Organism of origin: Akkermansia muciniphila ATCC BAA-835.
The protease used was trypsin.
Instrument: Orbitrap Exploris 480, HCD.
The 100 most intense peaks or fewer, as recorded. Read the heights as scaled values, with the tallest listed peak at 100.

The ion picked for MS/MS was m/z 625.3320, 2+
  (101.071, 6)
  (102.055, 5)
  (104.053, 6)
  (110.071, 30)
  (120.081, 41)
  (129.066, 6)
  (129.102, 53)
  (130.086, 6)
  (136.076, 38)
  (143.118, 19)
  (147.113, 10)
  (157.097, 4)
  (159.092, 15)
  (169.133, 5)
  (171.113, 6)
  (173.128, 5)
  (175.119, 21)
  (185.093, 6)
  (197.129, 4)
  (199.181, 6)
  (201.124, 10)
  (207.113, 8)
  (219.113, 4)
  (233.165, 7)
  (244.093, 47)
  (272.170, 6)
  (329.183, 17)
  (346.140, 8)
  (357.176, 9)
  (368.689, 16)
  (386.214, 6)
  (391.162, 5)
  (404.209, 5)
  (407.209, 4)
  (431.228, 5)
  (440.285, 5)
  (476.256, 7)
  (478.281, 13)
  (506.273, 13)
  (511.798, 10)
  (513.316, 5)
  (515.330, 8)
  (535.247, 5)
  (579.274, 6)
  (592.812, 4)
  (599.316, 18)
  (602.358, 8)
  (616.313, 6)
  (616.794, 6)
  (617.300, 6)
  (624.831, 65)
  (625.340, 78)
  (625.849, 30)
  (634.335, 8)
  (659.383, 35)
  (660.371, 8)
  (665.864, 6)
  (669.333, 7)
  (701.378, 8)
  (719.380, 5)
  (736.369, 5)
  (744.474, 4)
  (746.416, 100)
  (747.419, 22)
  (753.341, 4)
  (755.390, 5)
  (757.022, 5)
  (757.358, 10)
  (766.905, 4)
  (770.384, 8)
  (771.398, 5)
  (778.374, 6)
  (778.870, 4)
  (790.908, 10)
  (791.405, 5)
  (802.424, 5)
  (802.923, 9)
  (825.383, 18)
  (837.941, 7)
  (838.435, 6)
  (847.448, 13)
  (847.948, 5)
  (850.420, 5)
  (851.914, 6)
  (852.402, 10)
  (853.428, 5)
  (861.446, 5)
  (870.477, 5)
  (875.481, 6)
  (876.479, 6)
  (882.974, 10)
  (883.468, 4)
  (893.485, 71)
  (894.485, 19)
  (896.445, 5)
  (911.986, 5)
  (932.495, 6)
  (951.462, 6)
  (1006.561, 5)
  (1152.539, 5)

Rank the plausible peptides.
1. AGDLFSGSGIVAR, probability 99%

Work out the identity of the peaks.
101.071 is a2, 120.081 is imm(F), 129.066 is b2, 175.119 is y1, 244.093 is b3, 329.183 is a4, 357.176 is b4, 515.330 is y5, 602.358 is y6, 659.383 is y7, 746.416 is y8, 747.419 is y8 13C, 875.481 is y9-H2O, 876.479 is y9-H2O 13C, 893.485 is y9, 894.485 is y9 13C, 1006.561 is y10